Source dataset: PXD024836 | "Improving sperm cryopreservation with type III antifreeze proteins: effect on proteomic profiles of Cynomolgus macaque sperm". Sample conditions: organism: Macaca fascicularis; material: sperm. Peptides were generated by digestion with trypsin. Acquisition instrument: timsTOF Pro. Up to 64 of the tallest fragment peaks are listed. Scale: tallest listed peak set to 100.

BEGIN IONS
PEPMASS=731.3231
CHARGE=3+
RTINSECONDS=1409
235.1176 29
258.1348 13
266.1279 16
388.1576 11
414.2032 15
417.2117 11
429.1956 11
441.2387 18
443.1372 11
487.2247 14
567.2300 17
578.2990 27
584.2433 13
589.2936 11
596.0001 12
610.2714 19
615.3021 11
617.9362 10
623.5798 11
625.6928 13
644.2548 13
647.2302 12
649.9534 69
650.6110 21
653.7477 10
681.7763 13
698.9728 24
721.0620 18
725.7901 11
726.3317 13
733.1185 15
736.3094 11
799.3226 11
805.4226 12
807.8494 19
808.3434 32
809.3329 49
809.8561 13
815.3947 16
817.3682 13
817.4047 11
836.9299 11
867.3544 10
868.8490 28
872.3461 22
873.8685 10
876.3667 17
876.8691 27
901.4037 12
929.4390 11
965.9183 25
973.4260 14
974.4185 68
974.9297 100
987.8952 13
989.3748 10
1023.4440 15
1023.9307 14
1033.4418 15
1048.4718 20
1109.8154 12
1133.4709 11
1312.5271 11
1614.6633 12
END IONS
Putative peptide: PFPVHPGTPEC(cam)C(cam)THEGLEK, 85%
Formula: C95H142N26O30S2 | Calculated monoisotopic mass: 2190.9827 Da | Precursor error: -16.0 ppm | Matched intensity: 42% | Bond coverage: 10 of 18 | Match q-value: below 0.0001 | Neutral mass: 2190.947 Da
Identified fragments: y17+++ = 649.9534, y17++ = 974.4185, b14++ = 809.3329, y15++ isotope = 876.8691, b5+ = 578.2990, y17-NH3++ = 965.9183, y18+++ = 698.9728, b11++ = 610.2714, y14++ = 807.8494, b4+ = 441.2387, y15++ = 876.3667, y9++ = 567.2300, b8-H2O+ = 815.3947, b18++ = 1023.4440, y8++ = 487.2247, y8+ = 973.4260, y14+ = 1614.6633, b8++ = 417.2117, y9+ = 1133.4709, y14-NH3++ = 799.3226, y15-H2O++ = 867.3544, b15++ = 873.8685